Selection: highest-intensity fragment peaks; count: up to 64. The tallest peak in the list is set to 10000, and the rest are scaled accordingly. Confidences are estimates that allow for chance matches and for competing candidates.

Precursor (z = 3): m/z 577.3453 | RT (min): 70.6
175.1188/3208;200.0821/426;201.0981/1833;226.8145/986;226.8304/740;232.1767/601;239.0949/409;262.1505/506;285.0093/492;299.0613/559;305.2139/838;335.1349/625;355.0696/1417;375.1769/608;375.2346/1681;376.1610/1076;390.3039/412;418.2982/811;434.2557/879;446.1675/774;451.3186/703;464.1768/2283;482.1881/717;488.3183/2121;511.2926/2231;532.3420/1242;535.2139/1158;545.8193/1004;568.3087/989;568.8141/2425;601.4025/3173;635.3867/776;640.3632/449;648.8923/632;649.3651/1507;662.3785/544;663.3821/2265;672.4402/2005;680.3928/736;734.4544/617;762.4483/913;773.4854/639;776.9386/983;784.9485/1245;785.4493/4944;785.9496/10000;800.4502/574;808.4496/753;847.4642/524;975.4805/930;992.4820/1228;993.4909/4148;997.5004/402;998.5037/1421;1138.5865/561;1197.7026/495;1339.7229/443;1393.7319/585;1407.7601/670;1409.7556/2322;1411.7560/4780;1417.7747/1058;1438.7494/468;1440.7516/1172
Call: [TMTpro]-EVFQMALRK[TMTpro] 90%
Precursor mass error: -3.8 ppm
Measured neutral mass: 1729.014 Da
Stretches of unproven order: M5-R8
Annotated peaks:
175.1188/3208 ?;200.0821/426 ?;201.0981/1833 ?;226.8145/986 ?;226.8304/740 ?;232.1767/601 ?;239.0949/409 ?;262.1505/506 ?;285.0093/492 ?;299.0613/559 ?;305.2139/838 tag ion;335.1349/625 ?;355.0696/1417 ?;375.1769/608 ?;375.2346/1681 ?;376.1610/1076 ?;390.3039/412 ?;418.2982/811 ?;434.2557/879 b(1);446.1675/774 ?;451.3186/703 y(1);464.1768/2283 ?;482.1881/717 ?;488.3183/2121 ?;511.2926/2231 ?;532.3420/1242 ?;535.2139/1158 ?;545.8193/1004 ?;568.3087/989 ?;568.8141/2425 ?;601.4025/3173 ?;635.3867/776 ?;640.3632/449 b(8)^2+;648.8923/632 y(8)^2+;649.3651/1507 ?;662.3785/544 b(3)-H2O;663.3821/2265 ?;672.4402/2005 ?;680.3928/736 b(3);734.4544/617 ?;762.4483/913 ?;773.4854/639 ?;776.9386/983 ?;784.9485/1245 ?;785.4493/4944 ?;785.9496/10000 ?;800.4502/574 ?;808.4496/753 b(4);847.4642/524 ?;975.4805/930 ?;992.4820/1228 ?;993.4909/4148 b(6)-NH3;997.5004/402 ?;998.5037/1421 ?;1138.5865/561 ?;1197.7026/495 y(7);1339.7229/443 ?;1393.7319/585 ?;1407.7601/670 ?;1409.7556/2322 ?;1411.7560/4780 ?;1417.7747/1058 ?;1438.7494/468 ?;1440.7516/1172 ?

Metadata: Digestion of the proteins employed trypsin. The experiment used Orbitrap Fusion Lumos as its mass spectrometer.